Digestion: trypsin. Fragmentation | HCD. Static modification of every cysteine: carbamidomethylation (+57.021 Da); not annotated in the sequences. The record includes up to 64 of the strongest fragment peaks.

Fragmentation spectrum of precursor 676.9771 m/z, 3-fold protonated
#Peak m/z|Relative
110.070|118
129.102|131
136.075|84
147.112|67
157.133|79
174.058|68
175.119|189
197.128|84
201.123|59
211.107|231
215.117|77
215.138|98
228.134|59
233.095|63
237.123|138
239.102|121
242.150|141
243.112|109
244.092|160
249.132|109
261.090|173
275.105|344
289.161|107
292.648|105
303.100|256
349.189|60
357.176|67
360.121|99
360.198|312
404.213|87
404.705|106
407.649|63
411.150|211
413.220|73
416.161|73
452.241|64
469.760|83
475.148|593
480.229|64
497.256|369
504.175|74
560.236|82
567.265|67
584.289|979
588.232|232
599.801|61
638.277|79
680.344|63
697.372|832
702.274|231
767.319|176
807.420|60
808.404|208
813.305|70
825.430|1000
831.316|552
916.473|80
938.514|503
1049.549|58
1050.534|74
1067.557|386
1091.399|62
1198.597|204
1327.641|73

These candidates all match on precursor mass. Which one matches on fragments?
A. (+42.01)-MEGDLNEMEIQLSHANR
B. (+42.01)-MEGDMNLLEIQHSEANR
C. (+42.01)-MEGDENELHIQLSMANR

Result: A, (+42.01)-MEGDLNEMEIQLSHANR. Number of matched b and y ions: 25 for A, 8 for B and 7 for C.

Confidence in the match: very high, 99%
Annotated peaks: 175.119 is y1, 289.161 is y2, 360.198 is y3, 497.256 is y4, 249.132 is y4²⁺, 584.289 is y5, 292.648 is y5²⁺, 697.372 is y6, 349.189 is y6²⁺, 825.430 is y7, 413.220 is y7²⁺, 938.514 is y8, 469.760 is y8²⁺, 1067.557 is y9, 1198.597 is y10, 599.801 is y10²⁺, 1327.641 is y11, 174.058 is b1, 303.100 is b2, 360.121 is b3, 475.148 is b4, 588.232 is b5, 702.274 is b6, 831.316 is b7, 1091.399 is b9, 480.229 is y4-NH3, 567.265 is y5-NH3, 680.344 is y6-NH3, 807.420 is y7-H2O, 808.404 is y7-NH3, 404.213 is y7-H2O²⁺, 404.705 is y7-NH3²⁺, 1049.549 is y9-H2O, 1050.534 is y9-NH3, 813.305 is b7-H2O, 275.105 is a2, 560.236 is a5, 201.123 is int LS, 228.134 is int LN, 233.095 is int EM-CO, 242.150 is int IQ, 244.092 is int NE, 261.090 is int EM, 357.176 is int LNE, 504.175 is int NEME, 110.070 is imm(H)